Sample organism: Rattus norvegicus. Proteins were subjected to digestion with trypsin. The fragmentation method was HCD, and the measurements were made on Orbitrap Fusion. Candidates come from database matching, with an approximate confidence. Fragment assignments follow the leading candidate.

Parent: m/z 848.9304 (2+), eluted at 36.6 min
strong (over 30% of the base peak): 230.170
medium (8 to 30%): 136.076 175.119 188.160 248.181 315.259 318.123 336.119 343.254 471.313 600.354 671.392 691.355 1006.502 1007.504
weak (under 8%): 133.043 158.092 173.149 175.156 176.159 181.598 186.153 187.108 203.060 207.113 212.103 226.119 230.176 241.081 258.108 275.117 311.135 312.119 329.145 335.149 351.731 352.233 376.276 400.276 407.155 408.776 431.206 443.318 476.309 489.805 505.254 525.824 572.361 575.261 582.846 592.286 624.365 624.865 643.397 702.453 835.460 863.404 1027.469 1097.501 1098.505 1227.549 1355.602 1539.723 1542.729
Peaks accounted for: 133.043 imm. C(cam); 136.076 imm. Y; 158.092 y1-NH3; 175.119 y1; 187.108 int. VS; 230.170 intact tag; 258.108 int. QE; 311.135 int. QEA-H2O; 315.259 a1; 318.123 y2-NH3; 329.145 int. QEA; 335.149 y2; 336.119 int. YGD; 343.254 b1; 407.155 int. AYGD; 431.206 y3-NH3; 443.318 a2; 471.313 b2; 505.254 y4; 572.361 a3; 575.261 y5-NH3; 592.286 y5; 600.354 b3; 643.397 a4; 671.392 b4; 691.355 y6; 863.404 y8; 1006.502 b7; 1007.504 b7 iso1; 1097.501 y10
Proposed sequence: [TMT6plex]-IQEAYGDVSGLC[Carbamidomethyl]R - 99%
Formula: C69[13C]4H118N19[15N]O24S
Calculated monoisotopic mass: 1695.8453 Da
Error: +0.6 ppm
Share of listed intensity explained: 72%
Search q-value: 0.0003
Protein: Plasma membrane calcium-transporting ATPase 3 (Atp2b3, Q64568)
Taxon: Rattus norvegicus